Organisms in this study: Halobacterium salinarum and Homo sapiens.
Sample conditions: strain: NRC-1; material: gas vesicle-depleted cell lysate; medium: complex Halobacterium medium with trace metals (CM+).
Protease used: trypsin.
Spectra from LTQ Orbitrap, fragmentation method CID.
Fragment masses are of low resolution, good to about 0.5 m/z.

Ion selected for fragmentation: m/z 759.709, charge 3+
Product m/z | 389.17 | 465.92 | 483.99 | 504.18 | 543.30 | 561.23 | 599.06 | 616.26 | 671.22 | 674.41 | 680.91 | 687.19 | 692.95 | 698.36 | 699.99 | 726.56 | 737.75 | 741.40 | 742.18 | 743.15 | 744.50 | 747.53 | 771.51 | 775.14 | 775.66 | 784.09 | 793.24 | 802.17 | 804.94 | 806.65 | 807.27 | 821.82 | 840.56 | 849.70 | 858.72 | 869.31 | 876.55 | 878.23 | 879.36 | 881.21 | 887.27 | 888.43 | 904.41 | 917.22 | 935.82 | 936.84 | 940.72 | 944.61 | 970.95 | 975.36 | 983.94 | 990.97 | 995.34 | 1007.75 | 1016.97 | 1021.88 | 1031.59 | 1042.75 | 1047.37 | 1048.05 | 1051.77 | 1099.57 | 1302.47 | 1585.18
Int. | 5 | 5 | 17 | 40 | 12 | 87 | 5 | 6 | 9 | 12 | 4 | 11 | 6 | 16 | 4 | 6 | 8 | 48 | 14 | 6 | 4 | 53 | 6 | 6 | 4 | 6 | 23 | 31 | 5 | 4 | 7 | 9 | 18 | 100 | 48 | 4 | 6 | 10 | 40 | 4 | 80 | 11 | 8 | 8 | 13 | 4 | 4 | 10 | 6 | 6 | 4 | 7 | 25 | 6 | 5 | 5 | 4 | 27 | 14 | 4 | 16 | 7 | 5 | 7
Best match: EDGSIDTSIIEAAAETLGDTLR
Est. probability: 99%
PTMs: none
Chemical formula: C94H157N25O40
Intensity explained: 60%
Backbone bonds with an ion: 10 of 21
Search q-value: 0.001
From protein: UDP-glucose 6-dehydrogenase (ugd, Q9HSW5)
Fragment annotation:
483.99: b5-H2O
504.18: y4
543.30: y5-H2O
561.23: y5
616.26: b12++
671.22: y13-H2O++
674.41: y6
687.19: b14++
771.51: y15-H2O++
793.24: b16-H2O++
802.17: b16++
821.82: y16-H2O++
849.70: b17-H2O++
858.72: b17++
878.23: b18-H2O++
887.27: b18++
904.41: y8
935.82: b19-H2O++ or y18-H2O++
944.61: b19++ or y18++
975.36: y9
995.34: b20++
1016.97: y20++
1031.59: b10
1051.77: b21++
1099.57: y11-H2O
1302.47: b13